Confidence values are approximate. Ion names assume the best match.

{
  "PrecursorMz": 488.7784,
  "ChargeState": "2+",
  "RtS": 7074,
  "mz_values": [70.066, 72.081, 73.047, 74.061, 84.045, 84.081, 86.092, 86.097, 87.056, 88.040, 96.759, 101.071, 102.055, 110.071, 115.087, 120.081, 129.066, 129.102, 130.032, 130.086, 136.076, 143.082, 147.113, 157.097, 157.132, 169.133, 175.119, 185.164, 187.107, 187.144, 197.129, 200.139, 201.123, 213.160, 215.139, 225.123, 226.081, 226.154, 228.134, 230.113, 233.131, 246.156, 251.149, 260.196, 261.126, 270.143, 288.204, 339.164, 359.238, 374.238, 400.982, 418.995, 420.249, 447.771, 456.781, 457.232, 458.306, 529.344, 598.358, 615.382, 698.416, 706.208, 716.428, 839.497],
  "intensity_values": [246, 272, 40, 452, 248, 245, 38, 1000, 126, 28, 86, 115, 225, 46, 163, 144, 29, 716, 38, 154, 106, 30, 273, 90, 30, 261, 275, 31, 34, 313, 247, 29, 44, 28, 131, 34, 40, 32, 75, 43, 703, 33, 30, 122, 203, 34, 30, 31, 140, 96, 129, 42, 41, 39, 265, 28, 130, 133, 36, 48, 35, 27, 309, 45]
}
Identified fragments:
147.113,y1 +K
260.196,y2 +I
374.238,y3 +N
615.382,y5 +QL
716.428,y6 +T
261.126,b2 +M(ox)L
129.102,y1-H2O
130.086,y1-NH3
598.358,y5-NH3
698.416,y6-H2O
197.129,b2-CH4SO
233.131,a2
456.781,precursor-CH4SO²⁺
74.061,immonium T
84.045,immonium Q-NH3
84.081,immonium K-NH3
86.097,immonium L/I
87.056,immonium N
101.071,immonium Q
Candidate sequences: {"M(ox)LTQLNIK": 0.99}
Mods: oxidation on M1 | Elemental formula: C42H77N11O13S | Calculated monoisotopic mass: 975.5423 Da | Share of listed intensity explained: 58% | Bond coverage: 5 of 7 | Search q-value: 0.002 | Source protein: Tr-type G domain-containing protein (TRIADDRAFT_37398, B3RSP1) | Position in protein: 285-292 | Observed mass: 975.542 Da | Order not fixed by the main ion series: M1-L2, Q4-L5

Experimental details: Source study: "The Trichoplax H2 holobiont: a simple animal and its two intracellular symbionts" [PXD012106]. The sample comes from Trichoplax sp. H2. Conditions of this sample: material: whole animals. Peptides were produced with trypsin as the protease. Which instrument and fragmentation? Q Exactive and HCD.